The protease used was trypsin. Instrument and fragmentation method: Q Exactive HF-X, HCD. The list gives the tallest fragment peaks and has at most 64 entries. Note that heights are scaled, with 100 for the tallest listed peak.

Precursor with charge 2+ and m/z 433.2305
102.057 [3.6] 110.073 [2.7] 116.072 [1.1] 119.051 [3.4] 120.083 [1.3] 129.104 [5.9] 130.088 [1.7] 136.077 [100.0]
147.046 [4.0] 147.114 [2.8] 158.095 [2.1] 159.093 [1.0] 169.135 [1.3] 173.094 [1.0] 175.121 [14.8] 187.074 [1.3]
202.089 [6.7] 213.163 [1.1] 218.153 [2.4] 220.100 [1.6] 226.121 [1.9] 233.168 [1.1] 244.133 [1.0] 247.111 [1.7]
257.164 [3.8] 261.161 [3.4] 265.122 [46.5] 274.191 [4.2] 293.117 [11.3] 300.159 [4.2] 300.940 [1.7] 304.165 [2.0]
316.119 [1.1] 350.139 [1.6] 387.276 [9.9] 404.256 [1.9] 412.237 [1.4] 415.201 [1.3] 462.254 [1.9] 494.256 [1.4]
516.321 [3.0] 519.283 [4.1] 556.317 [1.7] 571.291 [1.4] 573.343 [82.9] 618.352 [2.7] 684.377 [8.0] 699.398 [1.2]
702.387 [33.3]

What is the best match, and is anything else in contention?
1. YEGEIVR - 99%

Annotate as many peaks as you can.
102.057: imm. E
136.077: imm. Y
158.095: y(1)-NH3
175.121: y(1)
187.074: int(EG)
213.163: int(IV)
257.164: y(2)-NH3
265.122: a(2)
274.191: y(2)
293.117: b(2)
300.159: int(GEI)
316.119: int(EGE)
350.139: b(3)
387.276: y(3)
516.321: y(4)
556.317: y(5)-NH3
573.343: y(5)
684.377: y(6)-H2O
702.387: y(6)